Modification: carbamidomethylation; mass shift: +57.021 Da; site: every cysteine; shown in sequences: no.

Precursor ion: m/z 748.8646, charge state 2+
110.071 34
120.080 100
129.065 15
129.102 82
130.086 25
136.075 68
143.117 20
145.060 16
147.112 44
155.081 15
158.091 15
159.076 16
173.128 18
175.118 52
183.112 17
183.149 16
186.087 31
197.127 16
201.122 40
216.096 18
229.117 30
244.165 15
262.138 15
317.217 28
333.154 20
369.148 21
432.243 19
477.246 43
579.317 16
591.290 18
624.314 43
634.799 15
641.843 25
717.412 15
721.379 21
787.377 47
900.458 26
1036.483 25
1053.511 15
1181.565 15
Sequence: LDSGAH(+15.99)IYFCGLK
ID confidence: fairly high
Modifications: oxidation on H6
Chemical formula: C67H101N17O20S
Calculated mass: 1495.7130 Da
Mass error: +1.1 ppm
Backbone bonds with an ion: 9 of 12
Protein: ferredoxin--NADP(+) reductase (PHATRDRAFT_23717, B7GCT8)
Protein positions: 289-301
Taxon: Phaeodactylum tricornutum
Residues whose order the peaks leave open: L1-D2, G4-A5, G11-L12
Peak annotations:
m/z 110.071: imm H
m/z 120.080: imm F
m/z 129.065: internal GA
m/z 129.102: y1-H2O
m/z 130.086: y1-NH3
m/z 136.075: imm Y
m/z 145.060: internal SG
m/z 147.112: y1
m/z 201.122: a2
m/z 216.096: internal SGA
m/z 229.117: b2
m/z 317.217: y3
m/z 369.148: internal SGAH(+15.99)
m/z 477.246: y4
m/z 591.290: y10++
m/z 624.314: y5
m/z 634.799: y11++
m/z 787.377: y6
m/z 900.458: y7
m/z 1036.483: y8-NH3
m/z 1053.511: y8
m/z 1181.565: y10

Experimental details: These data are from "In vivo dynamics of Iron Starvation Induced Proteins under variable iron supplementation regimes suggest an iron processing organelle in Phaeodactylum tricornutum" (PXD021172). The biological material was derived from Phaeodactylum tricornutum. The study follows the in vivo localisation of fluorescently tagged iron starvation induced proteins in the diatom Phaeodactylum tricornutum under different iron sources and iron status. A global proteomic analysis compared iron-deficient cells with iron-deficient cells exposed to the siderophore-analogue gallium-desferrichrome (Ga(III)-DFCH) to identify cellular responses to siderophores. Experimental condition: material: cells. The digest was prepared with trypsin. MS used: Q Exactive Plus.